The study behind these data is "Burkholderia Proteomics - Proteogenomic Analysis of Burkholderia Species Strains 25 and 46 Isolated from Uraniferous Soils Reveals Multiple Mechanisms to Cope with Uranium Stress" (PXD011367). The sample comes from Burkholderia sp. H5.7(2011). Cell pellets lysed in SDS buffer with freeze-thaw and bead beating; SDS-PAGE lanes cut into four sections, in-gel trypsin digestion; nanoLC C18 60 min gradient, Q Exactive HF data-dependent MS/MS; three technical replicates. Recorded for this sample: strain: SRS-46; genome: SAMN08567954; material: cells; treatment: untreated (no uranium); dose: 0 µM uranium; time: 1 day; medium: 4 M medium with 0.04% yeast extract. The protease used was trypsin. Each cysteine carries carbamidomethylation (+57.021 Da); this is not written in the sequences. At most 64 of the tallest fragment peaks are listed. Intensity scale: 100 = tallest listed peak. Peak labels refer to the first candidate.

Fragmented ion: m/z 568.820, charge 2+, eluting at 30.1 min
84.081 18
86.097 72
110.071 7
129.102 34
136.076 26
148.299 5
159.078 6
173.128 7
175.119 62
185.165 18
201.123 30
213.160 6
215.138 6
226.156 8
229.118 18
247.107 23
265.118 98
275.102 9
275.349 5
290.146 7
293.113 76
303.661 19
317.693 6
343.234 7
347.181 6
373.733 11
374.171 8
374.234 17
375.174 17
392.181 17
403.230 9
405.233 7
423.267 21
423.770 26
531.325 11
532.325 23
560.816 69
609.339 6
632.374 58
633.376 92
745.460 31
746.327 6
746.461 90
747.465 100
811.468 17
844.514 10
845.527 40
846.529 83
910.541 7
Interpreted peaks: Imm-K-NH3 = 84.081, Imm-L/I = 86.097, Imm-Y = 136.076, y1 = 175.119, a2 = 265.118, b2-H2O = 275.102, y2 = 290.146, b2 = 293.113, internal ITK = 343.234, b3-H2O = 374.171, b3 = 392.181, y3 = 403.230, y4 = 531.325, y5 = 632.374, y6 = 745.460
Best candidate: EYVITKLDR
Probability: 0.99
Modified residues: none; Chemical formula: C51H85N13O16; Intensity explained: 38%; Backbone bonds with an ion: 7 of 8; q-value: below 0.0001; Precursor neutral mass: 1135.625 Da; Stretches of unproven order: E1-Y2